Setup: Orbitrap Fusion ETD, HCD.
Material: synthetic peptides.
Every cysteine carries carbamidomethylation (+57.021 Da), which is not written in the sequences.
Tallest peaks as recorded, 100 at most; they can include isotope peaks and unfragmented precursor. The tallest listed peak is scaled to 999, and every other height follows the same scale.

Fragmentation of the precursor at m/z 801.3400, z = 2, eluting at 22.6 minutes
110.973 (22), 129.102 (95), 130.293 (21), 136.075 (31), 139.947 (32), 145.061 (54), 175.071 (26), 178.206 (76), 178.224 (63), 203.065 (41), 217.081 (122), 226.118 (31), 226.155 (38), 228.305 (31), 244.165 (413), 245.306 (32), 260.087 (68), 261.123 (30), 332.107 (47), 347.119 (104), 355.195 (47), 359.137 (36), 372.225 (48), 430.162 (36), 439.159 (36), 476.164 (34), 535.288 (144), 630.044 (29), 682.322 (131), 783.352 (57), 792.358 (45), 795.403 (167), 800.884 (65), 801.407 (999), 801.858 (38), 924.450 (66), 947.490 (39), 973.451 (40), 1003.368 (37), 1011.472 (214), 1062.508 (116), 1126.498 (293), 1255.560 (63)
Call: GSDSEDSELM[+15.9949]YQPK (near certain, 99%)
PTMs: oxidation on M10; Chemical formula: C65H100N16O29S; Theoretical neutral mass: 1600.6563 Da; Precursor error: +5.7 ppm; Share of listed intensity explained: 60%; Bond coverage: 11 of 13; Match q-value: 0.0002; Precursor neutral mass: 1600.665 Da
Peak assignments:
129.102: y1-18
136.075: Imm-Y
145.061: b2
175.071: int. SD-28
203.065: int. SD
217.081: int. SE
226.118: int. QP
226.155: y2-18
244.165: y2
260.087: b3
261.123: int. LM[+15.9949]
332.107: int. DSE
347.119: b4
355.195: y3-17
372.225: y3
439.159: int. M[+15.9949]YQ
476.164: b5
535.288: y4
682.322: y5
795.403: y6
924.450: y7
947.490: y8-64
1011.472: y8
1062.508: y9-64
1126.498: y9
1255.560: y10